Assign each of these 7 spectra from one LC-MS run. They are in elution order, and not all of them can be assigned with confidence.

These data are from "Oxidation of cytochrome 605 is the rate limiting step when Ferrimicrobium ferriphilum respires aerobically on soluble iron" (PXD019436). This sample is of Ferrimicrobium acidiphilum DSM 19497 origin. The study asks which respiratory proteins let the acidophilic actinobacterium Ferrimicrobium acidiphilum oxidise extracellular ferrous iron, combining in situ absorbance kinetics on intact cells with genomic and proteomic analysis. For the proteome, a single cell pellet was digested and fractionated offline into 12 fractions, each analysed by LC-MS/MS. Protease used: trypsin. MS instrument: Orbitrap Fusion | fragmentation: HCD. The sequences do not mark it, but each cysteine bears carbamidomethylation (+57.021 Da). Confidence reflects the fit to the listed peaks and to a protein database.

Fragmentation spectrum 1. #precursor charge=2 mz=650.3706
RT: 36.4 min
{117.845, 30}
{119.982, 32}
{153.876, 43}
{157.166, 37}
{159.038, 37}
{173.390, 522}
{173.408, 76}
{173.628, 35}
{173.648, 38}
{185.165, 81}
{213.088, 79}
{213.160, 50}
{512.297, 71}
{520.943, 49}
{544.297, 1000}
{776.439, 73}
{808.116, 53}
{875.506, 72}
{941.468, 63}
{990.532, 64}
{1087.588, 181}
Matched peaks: 776.439 = y8 | 875.506 = y9 +V | 990.532 = y10 +D | 1087.588 = y11 +P | 544.297 = y11^2+ | 213.160 = b2 +LV | 512.297 = y11-CH4SO^2+ | 185.165 = a2 | 213.088 = PD internal
What it could be:
  LVPDVAM[Oxidation]IAVGAK (0.90)
Calculated monoisotopic mass: 1298.7268 Da
Error: -0.1 ppm
Matched intensity: 62%
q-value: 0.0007

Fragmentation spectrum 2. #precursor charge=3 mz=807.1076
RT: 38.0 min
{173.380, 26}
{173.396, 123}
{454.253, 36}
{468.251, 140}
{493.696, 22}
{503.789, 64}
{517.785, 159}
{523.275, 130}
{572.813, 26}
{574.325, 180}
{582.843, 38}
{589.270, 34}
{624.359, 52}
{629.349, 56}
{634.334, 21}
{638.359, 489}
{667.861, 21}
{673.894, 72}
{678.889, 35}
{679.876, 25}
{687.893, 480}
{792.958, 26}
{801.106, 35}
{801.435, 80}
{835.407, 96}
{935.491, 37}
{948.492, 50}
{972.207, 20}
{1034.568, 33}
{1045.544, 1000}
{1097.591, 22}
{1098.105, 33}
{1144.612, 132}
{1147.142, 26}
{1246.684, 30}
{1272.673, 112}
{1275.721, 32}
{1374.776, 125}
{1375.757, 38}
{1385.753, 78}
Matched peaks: 589.270 = y5 | 835.407 = y7 +FV | 948.492 = y8 +L | 1045.544 = y9 +P | 523.275 = y9^2+ | 1144.612 = y10 +V | 572.813 = y10^2+ | 1272.673 = y11 +Q | 1385.753 = y12 +L | 1097.591 = y20^2+ | 935.491 = b9 | 468.251 = b9^2+ | 1034.568 = b10 +V | 517.785 = b10^2+ | 574.325 = b11^2+ +L | 638.359 = b12^2+ +Q | 1374.776 = b13 +V | 687.893 = b13^2+ | 792.958 = b15^2+ +PL | 629.349 = b12-H2O^2+ | 678.889 = b13-H2O^2+ | 801.106 = p-H2O^3+ | 801.435 = p-NH3^3+
What it could be:
  KPATLETGHVLQVPLFVNQGDR (0.90)
Calculated monoisotopic mass: 2418.3019 Da
Error: -0.4 ppm
Matched intensity: 84%
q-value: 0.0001

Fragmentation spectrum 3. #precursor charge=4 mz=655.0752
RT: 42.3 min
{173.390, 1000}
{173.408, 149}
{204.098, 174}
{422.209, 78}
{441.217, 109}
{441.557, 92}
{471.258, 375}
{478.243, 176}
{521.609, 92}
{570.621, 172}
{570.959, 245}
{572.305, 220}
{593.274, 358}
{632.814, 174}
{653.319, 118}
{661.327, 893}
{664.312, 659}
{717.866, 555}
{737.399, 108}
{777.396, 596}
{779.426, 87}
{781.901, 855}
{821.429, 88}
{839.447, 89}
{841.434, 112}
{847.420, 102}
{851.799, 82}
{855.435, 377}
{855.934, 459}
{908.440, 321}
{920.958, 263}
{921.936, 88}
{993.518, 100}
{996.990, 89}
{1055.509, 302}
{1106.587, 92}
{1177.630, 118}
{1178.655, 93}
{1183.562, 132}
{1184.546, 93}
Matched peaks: 478.243 = y4 | 593.274 = y5 +D | 664.312 = y6 +A | 777.396 = y7 +L | 908.440 = y8 +M | 1055.509 = y9 +F | 1183.562 = y10 +Q | 632.814 = b11^2+ | 422.209 = b11^3+ | 661.327 = b12^2+ +G | 441.217 = b12^3+ | 717.866 = b13^2+ +I | 781.901 = b14^2+ +Q | 521.609 = b14^3+ | 855.435 = b15^2+ +F | 570.621 = b15^3+ | 920.958 = b16^2+ +M | 570.959 = b15^3+ iso1 | 855.934 = b15^2+ iso1
What it could be:
  HQFGRPIADNQGIQFMLADMATR (0.90)
Calculated monoisotopic mass: 2616.2689 Da
Error: +1.0 ppm
Matched intensity: 66%
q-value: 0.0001

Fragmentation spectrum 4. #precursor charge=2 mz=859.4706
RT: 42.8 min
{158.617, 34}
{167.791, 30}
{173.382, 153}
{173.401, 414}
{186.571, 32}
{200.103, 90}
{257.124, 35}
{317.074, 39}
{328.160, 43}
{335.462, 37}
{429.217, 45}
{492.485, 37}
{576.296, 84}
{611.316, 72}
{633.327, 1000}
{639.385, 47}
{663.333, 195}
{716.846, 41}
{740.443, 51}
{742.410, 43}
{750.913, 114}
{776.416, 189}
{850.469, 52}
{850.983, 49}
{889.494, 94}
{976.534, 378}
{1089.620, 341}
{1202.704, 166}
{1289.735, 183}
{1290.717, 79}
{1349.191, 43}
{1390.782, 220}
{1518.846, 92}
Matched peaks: 576.296 = y5 | 663.333 = y6 +S | 776.416 = y7 +L | 889.494 = y8 +L | 976.534 = y9 +S | 1089.620 = y10 +L | 1202.704 = y11 +L | 1289.735 = y12 +S | 1390.782 = y13 +T | 1518.846 = y14 +Q | 200.103 = b2 +AQ | 328.160 = b3 +Q | 429.217 = b4 +T | 742.410 = b7 +SLL | 750.913 = y14-H2O^2+ | 611.316 = b6-H2O | 850.469 = p-H2O^2+ | 257.124 = QQ internal
What it could be:
  AQQTSLLSLLSTQEAK (0.99)
Calculated monoisotopic mass: 1716.9258 Da
Error: +0.5 ppm
Matched intensity: 54%
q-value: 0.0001

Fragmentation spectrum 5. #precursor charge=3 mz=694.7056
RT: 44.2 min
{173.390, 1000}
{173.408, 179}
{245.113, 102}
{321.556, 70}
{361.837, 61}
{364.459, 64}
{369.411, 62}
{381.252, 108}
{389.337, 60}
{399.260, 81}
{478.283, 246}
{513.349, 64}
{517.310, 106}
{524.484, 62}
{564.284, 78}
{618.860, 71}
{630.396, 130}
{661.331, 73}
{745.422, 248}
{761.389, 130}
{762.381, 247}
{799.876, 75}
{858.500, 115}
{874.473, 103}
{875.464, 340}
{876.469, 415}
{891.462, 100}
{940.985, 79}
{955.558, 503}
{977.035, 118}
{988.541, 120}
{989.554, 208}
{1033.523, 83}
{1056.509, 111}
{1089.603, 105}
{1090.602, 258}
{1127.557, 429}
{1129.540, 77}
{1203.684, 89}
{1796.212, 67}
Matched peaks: 517.310 = y5 | 630.396 = y6 +L | 745.422 = y7 +D | 858.500 = y8 +I | 955.558 = y9 +P | 478.283 = y9^2+ | 1056.509 = b9 | 1127.557 = b10 +A | 564.284 = b10^2+
What it could be:
  MDENRPLSLAPIDLSALAR (0.90)
Calculated monoisotopic mass: 2081.0939 Da
Error: +0.5 ppm
Matched intensity: 30%
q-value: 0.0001

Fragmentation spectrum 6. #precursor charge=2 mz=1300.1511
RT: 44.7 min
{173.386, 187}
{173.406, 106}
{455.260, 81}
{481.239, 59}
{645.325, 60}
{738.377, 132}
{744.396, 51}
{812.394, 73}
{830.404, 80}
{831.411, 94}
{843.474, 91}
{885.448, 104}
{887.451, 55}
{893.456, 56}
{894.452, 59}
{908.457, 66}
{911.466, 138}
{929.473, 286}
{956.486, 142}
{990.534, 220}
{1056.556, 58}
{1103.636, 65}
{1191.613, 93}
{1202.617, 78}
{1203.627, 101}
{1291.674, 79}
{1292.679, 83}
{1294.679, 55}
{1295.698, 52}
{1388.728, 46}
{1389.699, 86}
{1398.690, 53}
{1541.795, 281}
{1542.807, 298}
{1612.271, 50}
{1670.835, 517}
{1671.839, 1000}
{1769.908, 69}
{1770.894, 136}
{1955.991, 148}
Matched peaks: 455.260 = y4 | 738.377 = y7 +GPE | 885.448 = y8 +F | 956.486 = y9 +A | 1202.617 = y11 +FV | 1670.835 = y15 | 1769.908 = y16 +V | 645.325 = b7 | 830.404 = b9 +GQ | 929.473 = b10 +V | 812.394 = b9-H2O | 911.466 = b10-H2O | 1203.627 = y11 iso1 | 1671.839 = y15 iso1
What it could be:
  TGTASVQGQVPNAWFVAFGPEPNPK (0.90)
Calculated monoisotopic mass: 2598.2867 Da
Error: +0.4 ppm
Matched intensity: 52%
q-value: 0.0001

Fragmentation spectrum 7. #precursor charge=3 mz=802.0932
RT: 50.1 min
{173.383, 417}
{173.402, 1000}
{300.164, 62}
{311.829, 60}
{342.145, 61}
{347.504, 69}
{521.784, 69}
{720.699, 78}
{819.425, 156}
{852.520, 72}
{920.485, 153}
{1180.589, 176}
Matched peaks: 819.425 = y7 | 920.485 = y8 +T | 1180.589 = y10 +M[Oxidation]L | 852.520 = b8
What it could be:
  LLPSSQLIGESVM[Oxidation]LTDLTLDSR (0.60)